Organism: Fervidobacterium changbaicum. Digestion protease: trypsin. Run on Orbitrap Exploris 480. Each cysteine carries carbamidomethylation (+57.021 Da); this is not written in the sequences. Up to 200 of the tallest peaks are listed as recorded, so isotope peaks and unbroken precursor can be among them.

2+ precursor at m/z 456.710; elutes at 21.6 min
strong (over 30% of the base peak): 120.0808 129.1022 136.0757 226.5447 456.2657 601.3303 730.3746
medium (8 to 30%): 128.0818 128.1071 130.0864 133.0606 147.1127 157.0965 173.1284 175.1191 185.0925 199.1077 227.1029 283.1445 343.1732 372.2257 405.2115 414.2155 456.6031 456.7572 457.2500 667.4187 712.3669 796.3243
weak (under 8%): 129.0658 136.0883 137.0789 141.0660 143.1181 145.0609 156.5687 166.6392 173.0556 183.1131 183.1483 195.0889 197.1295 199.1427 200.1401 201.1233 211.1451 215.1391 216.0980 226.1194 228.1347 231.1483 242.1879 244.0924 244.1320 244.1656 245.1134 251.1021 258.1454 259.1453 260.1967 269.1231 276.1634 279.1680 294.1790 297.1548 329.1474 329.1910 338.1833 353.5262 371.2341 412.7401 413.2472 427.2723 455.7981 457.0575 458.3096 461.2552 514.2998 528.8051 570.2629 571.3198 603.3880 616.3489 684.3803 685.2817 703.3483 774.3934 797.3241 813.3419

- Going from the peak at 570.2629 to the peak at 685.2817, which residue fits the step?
  The gap amounts to 115.0188; the matching residue is aspartate (D) at residue mass 115.0269.

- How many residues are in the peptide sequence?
  7 residues.

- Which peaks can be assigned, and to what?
  y1 147.11
y4 570.26
y5 685.28
y6 813.34
b2 228.13
y1-H2O 129.10
y1-NH3 130.09
y2-H2O 258.15
y6-NH3 796.32
a2 200.14
imm(Y) 136.08
imm(Y) isotope 137.08
y6-NH3 isotope 797.32

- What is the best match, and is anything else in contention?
  1. VQDYMEK	90%

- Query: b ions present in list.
  b2.

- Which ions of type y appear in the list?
  y1, y4, y5 and y6.

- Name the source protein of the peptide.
  Amidohydrolase (CBS1_09760, A0ABX5QU55), residues 183 to 189.

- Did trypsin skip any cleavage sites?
  No, none.